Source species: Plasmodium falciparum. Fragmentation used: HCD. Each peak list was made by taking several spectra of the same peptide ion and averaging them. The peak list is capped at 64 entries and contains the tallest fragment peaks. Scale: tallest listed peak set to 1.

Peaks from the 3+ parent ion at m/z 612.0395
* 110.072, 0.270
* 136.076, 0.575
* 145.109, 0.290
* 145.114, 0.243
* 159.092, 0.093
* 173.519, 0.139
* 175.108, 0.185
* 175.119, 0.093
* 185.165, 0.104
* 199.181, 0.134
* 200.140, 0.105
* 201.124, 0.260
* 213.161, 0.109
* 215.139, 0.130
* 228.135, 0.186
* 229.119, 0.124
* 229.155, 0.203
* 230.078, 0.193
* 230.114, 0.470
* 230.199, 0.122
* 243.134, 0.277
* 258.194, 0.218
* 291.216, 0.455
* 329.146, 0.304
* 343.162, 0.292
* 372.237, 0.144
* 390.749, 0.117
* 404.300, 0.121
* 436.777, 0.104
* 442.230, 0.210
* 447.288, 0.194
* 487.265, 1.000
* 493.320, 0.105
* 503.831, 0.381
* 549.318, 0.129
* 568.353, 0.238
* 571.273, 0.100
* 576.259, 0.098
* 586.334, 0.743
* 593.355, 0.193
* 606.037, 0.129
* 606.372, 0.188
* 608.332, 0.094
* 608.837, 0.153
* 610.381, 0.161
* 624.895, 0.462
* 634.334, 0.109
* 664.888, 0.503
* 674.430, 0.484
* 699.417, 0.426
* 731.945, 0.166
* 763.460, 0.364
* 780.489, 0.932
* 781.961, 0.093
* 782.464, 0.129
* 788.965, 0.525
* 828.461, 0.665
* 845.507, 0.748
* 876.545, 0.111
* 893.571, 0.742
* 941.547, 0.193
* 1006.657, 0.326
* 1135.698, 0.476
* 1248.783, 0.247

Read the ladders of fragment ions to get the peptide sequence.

Converting the precursor at m/z 612.0395 (3+) to neutral mass gives 1833.097 Da.

Start at 19.018 (water plus a proton) and follow the y series from the C-terminus:
y1 291.216: +272.198 = K(+144.10)
y3 610.381: +319.165 = a mass that would fit R + Y
y5 780.489: +170.108 = a mass that would fit A + V, or G + L/I
y6 893.571: +113.082 = L/I
y7 1006.657: +113.086 = L/I
y8 1135.698: +129.041 = E
y9 1248.783: +113.085 = L/I
From the last y ion to the whole peptide (MH+): 585.32 = a stretch that the mass alone does not identify

The b-ion series, read from the N-terminus, with a start of 1.007 (one proton):
b1 258.194: +257.187 = L/I with the terminal +144.10
b2 372.237: +114.043 = N
b3 487.265: +115.028 = D
b4 586.334: +99.069 = V
b5 699.417: +113.083 = L/I
b6 828.461: +129.044 = E
b7 941.547: +113.086 = L/I

The steps fix [+144.1021]-LNDVLELL[gap 170.108][gap 319.165]K[+144.1021], where a mass stands for residues that they leave open. Any L could be I.

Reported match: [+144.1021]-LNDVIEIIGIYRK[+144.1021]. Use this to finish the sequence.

GI accounts for the 170.108 gap (calc. 170.106).
YR accounts for the 319.165 gap (calc. 319.164).
Calculated mass 1833.097 Da; observed 1833.097 Da.

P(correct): 99%
Annotation:
- 487.265: b3
- 780.489: y5
- 586.334: b4
- 893.571: y6
- 828.461: b6
- 136.076: Y immonium
- 788.965: y12++
- 674.430: y10++
- 1135.698: y8
- 624.895: y9++
- 291.216: y1
- 699.417: b5
- 503.831: y7++
- 763.460: y5-NH3
- 1006.657: y7
- 329.146: int NDV
- 145.109: intact tag
- 243.134: int IE
- 1248.783: y9
- 568.353: y8++
- 258.194: b1
- 442.230: int NDVI
- 447.288: y6++
- 230.078: int ND
- 593.355: y3-NH3
- 941.547: b7
- 606.372: prec-H2O+++ isotope
- 731.945: y11++
- 610.381: y3
- 372.237: b2
- 215.139: int IE-CO
- 606.037: prec-H2O+++
- 230.199: a1
- 390.749: y5++
- 876.545: y6-NH3
- 213.161: int VI
- 185.165: int VI-CO